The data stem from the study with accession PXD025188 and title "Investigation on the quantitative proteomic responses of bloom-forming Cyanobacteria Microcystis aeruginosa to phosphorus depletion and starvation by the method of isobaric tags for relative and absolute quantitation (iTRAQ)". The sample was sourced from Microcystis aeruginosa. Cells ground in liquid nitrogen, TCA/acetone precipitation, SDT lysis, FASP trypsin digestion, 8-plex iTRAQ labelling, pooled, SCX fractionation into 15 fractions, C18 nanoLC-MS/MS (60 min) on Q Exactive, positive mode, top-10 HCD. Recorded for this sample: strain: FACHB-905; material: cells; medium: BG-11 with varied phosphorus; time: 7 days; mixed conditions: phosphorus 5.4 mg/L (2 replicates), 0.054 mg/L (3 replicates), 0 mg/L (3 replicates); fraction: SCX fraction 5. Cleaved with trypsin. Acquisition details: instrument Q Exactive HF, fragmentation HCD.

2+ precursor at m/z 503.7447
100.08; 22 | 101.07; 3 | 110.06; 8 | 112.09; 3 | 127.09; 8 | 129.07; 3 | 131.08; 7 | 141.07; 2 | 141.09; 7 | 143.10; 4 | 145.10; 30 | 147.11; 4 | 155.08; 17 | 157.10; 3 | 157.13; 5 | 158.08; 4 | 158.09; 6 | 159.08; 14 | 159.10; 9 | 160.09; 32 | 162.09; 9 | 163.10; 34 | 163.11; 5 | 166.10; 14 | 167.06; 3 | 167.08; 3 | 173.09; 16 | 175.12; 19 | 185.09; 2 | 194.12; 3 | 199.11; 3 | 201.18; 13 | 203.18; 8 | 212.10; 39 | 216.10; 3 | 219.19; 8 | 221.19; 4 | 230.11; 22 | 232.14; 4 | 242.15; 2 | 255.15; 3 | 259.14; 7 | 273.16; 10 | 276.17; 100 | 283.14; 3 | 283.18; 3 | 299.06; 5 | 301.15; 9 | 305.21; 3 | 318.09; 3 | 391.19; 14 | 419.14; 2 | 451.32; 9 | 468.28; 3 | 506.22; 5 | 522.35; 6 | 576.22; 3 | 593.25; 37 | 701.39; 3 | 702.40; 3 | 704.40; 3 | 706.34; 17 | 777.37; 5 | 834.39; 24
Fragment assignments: internal GA-CO (101.07), R-NH3 immonium (112.09), internal GA (129.07), internal TG-CO (131.08), internal TG-H2O (141.07), a2 (145.10), b2-H2O (155.08), y1-NH3 (158.09), internal TG (159.08), b2 (173.09), y1 (175.12), b3-H2O (212.10), b3 (230.11), internal GAI (242.15), y2-NH3 (259.14), a4 (273.16), y2 (276.17), b4-H2O (283.14), b4 (301.15), internal SDD (318.09), y3 (391.19), internal SDDT (419.14), y4 (506.22), y5-NH3 (576.22), y5 (593.25), y6 (706.34), y7 (777.37), y8 (834.39)
Best hit: ATGAISDDTR
Match confidence: confident
Other contenders: none close
Chemical formula: C39H67N13O18; Calculated mass: 1005.4727 Da; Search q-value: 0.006; Organism: Microcystis aeruginosa; Observed mass: 1005.475 Da